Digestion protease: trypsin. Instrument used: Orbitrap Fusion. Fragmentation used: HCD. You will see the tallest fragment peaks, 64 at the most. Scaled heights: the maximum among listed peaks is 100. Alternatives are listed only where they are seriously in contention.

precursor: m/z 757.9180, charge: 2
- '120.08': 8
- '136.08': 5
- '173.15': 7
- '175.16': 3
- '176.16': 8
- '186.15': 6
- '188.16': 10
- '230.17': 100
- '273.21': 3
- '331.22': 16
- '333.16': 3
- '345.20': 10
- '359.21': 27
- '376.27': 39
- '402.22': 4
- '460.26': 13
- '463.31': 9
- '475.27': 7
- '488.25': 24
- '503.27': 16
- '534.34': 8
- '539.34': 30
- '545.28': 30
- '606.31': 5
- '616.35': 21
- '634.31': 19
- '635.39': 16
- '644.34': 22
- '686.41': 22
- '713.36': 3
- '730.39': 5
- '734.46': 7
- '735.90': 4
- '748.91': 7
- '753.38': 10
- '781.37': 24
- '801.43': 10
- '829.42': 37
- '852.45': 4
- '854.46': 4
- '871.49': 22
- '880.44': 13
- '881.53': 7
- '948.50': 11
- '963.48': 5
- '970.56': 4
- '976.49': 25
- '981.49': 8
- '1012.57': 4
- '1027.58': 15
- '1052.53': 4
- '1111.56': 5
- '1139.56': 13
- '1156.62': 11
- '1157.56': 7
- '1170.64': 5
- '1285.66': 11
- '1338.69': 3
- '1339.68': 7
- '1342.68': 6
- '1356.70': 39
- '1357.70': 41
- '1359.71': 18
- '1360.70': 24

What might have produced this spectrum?
(tmt)-DGTMFVTASK(tmt) (99%)

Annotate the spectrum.
230.17	whole tag
376.27	y1
781.37	b5
634.31	b4
503.27	b3
635.39	y4
1139.56	b9
880.44	b6
753.38	a5
345.20	b1
463.31	y2
981.49	b7
120.08	immonium F
534.34	y3
748.91	precursor-H2O^2
734.46	y5
881.53	y6
475.27	a3
606.31	a4
1170.64	y9
1111.56	a9
963.48	b7-H2O
852.45	a6
1052.53	b8
1012.57	y7
402.22	b2

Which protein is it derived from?
Eukaryotic translation initiation factor 3 subunit I (eIF3i, O02195), residues 201 to 210.

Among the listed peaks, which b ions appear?
b1, b2, b3, b4, b5, b6, b7, b8 and b9.

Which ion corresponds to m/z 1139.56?
You are looking at b9 at m/z 1139.56, which corresponds to the first 9 residues (DGTMFVTAS), charge 1+.